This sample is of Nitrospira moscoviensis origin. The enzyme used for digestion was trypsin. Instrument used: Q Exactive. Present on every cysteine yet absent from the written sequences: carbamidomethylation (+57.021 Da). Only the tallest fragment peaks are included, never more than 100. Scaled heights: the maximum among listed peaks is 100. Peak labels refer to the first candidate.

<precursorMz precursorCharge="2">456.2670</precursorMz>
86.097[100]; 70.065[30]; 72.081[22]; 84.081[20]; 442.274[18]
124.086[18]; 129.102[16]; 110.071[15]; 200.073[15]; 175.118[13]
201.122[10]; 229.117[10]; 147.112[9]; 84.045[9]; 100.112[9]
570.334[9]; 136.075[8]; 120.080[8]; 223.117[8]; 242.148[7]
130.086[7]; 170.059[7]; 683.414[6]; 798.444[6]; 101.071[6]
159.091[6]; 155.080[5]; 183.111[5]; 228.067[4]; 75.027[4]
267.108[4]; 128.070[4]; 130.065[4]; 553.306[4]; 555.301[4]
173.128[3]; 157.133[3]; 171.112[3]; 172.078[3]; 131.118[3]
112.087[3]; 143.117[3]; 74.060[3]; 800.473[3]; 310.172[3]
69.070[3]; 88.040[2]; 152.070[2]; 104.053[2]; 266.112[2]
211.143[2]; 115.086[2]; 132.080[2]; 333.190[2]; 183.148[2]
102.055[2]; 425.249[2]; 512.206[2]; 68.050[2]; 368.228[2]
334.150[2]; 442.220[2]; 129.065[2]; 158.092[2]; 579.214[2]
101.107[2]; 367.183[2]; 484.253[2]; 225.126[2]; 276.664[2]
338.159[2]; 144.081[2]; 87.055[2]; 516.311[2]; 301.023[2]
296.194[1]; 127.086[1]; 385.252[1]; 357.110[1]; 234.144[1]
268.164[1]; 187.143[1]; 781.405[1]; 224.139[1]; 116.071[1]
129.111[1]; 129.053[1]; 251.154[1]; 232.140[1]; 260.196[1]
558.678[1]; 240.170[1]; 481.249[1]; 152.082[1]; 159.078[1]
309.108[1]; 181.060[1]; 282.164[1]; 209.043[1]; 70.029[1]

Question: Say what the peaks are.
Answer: 175.118 -> y1 +R, 385.252 -> y3 +PL, 442.274 -> y4 +G, 570.334 -> y5 +Q, 683.414 -> y6 +L, 798.444 -> y7 +D, 229.117 -> b2 +LD, 158.092 -> y1-NH3, 368.228 -> y3-NH3, 425.249 -> y4-NH3, 553.306 -> y5-NH3, 781.405 -> y7-NH3, 201.122 -> a2, 268.164 -> GPL internal, 70.065 -> Imm-P, 84.045 -> Imm-Q-NH3, 86.097 -> Imm-L/I, 88.040 -> Imm-D, 101.071 -> Imm-Q, 112.087 -> Imm-R-NH3

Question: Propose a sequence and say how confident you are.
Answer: LDLQGPLR
Probability: 99%

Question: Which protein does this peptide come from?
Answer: Adenosyl-chloride synthase (NITMOv2_3319, A0A0K2GGF8), residues 162 to 169.

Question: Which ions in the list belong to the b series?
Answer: b2.

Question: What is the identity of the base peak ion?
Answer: At m/z 86.097 the ion is Imm-L/I, which denotes the immonium ion of leucine or isoleucine.